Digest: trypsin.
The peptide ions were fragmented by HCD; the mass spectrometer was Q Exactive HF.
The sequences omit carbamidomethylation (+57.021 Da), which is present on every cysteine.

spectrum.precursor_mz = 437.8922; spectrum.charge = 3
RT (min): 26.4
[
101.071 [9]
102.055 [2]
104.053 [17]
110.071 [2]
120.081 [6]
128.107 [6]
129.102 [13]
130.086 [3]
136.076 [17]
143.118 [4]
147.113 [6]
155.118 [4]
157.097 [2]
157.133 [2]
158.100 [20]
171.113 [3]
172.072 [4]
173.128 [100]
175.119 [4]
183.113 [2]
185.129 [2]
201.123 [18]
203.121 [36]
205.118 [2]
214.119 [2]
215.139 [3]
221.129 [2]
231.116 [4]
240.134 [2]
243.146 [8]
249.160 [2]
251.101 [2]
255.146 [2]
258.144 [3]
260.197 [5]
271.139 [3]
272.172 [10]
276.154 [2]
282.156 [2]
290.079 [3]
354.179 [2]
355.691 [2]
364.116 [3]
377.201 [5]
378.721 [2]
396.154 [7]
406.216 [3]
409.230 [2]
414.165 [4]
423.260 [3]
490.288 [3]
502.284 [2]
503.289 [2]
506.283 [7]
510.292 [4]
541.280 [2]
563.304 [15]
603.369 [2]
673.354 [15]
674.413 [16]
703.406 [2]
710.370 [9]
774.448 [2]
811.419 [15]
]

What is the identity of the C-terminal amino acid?
Arginine (R).

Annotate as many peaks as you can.
203.121: a2+, 104.053: immonium M, 811.419: y7+, 563.304: y5+, 272.172: y2+, 710.370: y6+, 506.283: y4+, 120.081: immonium F, 175.119: y1+, 172.072: int(GGG), 231.116: b2+, 271.139: int(VGGG), 258.144: int(GVT), 406.216: y7++, 282.156: y5++, 240.134: int(GVT-H2O), 214.119: int(VGG), 541.280: y11++, 205.118: y3++, 355.691: y6++, 255.146: y2-NH3+, 409.230: y3+, 110.071: immonium H

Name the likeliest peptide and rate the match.
MVGGGVTFGPHPR 0.99

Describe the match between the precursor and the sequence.
Compared with the calculated m/z (437.8924), the error amounts to -0.5 ppm.

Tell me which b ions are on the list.
b2.

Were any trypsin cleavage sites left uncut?
No site was missed.